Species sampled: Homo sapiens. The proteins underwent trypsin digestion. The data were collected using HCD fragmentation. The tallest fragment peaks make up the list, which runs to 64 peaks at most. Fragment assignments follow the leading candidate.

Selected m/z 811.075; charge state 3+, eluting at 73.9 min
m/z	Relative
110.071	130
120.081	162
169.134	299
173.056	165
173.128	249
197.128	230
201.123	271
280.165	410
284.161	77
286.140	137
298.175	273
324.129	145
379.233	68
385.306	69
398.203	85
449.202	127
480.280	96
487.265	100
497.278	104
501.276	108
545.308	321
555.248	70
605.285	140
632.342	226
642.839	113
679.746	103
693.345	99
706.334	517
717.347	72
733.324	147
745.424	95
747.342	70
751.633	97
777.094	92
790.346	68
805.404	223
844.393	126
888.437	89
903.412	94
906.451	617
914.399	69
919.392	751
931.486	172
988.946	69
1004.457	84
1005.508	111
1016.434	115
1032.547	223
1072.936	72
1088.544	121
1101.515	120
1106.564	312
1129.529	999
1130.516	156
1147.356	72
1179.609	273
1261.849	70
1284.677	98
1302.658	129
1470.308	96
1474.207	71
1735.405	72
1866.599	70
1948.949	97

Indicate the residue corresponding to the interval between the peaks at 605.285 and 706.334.
Here the gap is 101.049, a match for threonine (T) with its residue mass of 101.048.

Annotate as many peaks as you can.
- 605.285: y5
- 706.334: y6
- 805.404: y7
- 906.451: y8
- 1005.508: y9
- 1106.564: y10
- 173.056: b1
- 286.140: b2
- 449.202: b3
- 733.324: b5
- 790.346: b6
- 919.392: b7
- 1016.434: b8
- 1129.529: b9
- 888.437: y8-H2O
- 1088.544: y10-H2O
- 1284.677: y12-H2O
- 642.839: y12-H2O(2+)
- 169.134: int. PV-CO
- 173.128: int. VT-CO
- 197.128: int. PV
- 201.123: int. VT
- 280.165: int. PVT-H2O
- 298.175: int. PVT
- 324.129: int. HGE
- 110.071: immonium H
- 120.081: immonium F

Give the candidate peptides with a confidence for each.
#1 [Carbamyl]-EIYFHGEPIPVTVTVTNNTEK | 99%

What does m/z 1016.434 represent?
The annotation at m/z 1016.434 is b8, which stands for the first 8 residues (EIYFHGEP), charge 1+.

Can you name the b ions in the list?
b1, b2, b3, b5, b6, b7, b8 and b9.

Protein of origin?
S-arrestin (SAG, P10523), residues 216 to 236.

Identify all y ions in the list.
y5, y6, y7, y8, y9 and y10.